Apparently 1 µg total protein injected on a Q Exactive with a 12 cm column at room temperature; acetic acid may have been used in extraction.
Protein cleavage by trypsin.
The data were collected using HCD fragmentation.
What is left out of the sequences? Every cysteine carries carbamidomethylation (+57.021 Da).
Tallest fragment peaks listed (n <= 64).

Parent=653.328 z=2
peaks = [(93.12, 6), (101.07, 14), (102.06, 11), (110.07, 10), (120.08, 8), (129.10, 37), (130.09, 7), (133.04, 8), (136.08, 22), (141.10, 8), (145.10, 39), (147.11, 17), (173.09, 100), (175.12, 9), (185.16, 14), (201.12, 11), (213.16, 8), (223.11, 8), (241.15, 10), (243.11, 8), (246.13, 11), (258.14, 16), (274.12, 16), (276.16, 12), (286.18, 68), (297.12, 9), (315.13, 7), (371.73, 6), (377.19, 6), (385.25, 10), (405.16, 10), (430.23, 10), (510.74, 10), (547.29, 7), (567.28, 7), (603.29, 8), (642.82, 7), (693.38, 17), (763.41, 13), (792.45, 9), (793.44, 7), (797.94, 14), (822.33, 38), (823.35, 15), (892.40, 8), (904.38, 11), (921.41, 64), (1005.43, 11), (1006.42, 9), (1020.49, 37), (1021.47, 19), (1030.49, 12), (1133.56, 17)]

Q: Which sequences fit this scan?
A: {"TALVVCDRDEK": "99%"}

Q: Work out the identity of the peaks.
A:
102.06  E immonium
129.10  y1-H2O
130.09  y1-NH3
133.04  C(cam) immonium
145.10  a2
147.11  y1
173.09  b2
185.16  internal-LV-CO
213.16  internal-LV
258.14  y2-H2O
276.16  y2
286.18  b3
385.25  b4
510.74  y8(2+)
547.29  y4
567.28  y9(2+)
822.33  y6
904.38  y7-NH3
921.41  y7
1020.49  y8
1030.49  b9
1133.56  y9

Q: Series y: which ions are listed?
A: y1, y2, y4, y6, y7, y8 and y9.

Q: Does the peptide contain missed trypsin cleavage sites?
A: Yes: after R8 (1 in all).